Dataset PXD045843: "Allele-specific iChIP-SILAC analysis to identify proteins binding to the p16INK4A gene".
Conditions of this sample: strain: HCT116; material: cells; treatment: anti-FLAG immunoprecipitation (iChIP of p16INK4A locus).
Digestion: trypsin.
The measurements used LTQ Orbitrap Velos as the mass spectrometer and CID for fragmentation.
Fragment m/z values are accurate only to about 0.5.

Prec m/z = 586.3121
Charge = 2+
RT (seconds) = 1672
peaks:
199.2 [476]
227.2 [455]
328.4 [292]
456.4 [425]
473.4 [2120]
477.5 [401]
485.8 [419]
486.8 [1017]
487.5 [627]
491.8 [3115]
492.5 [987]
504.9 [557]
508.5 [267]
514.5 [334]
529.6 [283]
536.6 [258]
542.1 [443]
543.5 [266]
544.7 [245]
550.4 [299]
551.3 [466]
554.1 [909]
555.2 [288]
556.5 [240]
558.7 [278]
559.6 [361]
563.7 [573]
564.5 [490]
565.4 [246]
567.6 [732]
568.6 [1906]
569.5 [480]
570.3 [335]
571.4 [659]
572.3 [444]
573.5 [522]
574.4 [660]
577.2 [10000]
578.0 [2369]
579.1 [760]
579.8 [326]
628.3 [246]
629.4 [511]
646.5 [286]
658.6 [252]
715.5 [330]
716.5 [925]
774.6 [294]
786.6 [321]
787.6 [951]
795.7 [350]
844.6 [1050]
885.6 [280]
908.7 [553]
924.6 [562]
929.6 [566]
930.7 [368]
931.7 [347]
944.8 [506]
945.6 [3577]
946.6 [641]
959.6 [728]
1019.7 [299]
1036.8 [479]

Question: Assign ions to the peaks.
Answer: {"514.5": "y4", "629.4": "y5 +D", "716.5": "y6 +S", "787.6": "y7 +A", "844.6": "y8 +G", "945.6": "y9 +T", "473.4": "y9++", "227.2": "b2 +LI", "328.4": "b3 +T", "456.4": "b5 +GA", "543.5": "b6 +S", "658.6": "b7 +D", "577.2": "parent-H2O++", "946.6": "y9 isotope"}

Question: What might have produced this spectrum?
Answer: LITGASDSELR(+10)
Confidence in the match: 0.99